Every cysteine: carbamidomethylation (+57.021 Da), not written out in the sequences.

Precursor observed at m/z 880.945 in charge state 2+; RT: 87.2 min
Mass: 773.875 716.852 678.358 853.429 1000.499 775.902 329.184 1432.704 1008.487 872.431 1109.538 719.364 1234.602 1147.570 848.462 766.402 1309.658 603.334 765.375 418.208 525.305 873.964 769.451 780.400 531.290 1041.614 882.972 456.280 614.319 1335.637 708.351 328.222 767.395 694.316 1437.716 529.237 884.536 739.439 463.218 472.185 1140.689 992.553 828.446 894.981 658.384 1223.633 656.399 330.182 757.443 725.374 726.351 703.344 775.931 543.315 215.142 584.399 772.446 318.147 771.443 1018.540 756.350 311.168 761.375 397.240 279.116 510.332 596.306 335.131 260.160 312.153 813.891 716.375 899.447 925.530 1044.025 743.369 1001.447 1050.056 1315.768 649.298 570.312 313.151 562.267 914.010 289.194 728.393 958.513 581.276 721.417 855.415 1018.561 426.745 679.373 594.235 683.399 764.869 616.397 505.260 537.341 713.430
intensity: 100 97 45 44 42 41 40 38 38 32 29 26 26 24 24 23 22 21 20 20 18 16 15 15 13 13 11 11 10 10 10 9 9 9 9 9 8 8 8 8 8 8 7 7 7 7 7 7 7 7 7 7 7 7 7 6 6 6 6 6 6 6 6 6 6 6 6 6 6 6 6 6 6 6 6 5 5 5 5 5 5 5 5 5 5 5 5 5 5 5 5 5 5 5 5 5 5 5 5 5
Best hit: TLNPTSFFSYDDLIK (prob. 99%)
Calculated mass: 1759.8669 Da
Intensity explained: 46%
Cleavages seen: 9 of 14
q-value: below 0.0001
Precursor neutral mass: 1759.875 Da
Order taken from the database: T1-L2, D11-K15
Assigned peaks: 603.33 = y5 | 766.40 = y6 | 853.43 = y7 | 1000.50 = y8 | 1147.57 = y9 | 1234.60 = y10 | 1335.64 = y11 | 1432.70 = y12 | 716.85 = y12^2+ | 773.88 = y13^2+ | 215.14 = b2 | 329.18 = b3 | 614.32 = b6 | 761.38 = b7 | 418.21 = y7-H2O^2+ | 708.35 = y12-NH3^2+ | 764.87 = y13-H2O^2+ | 765.38 = y13-NH3^2+ | 311.17 = b3-H2O | 312.15 = b3-NH3 | 596.31 = b6-H2O | 743.37 = b7-H2O | 872.43 = precursor-NH3^2+ | 313.15 = NPT internal

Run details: The sample is from Adineta vaga. Conditions of this sample: material: whole animal soluble protein extract. Cleavage enzyme: trypsin. Measured on timsTOF Pro.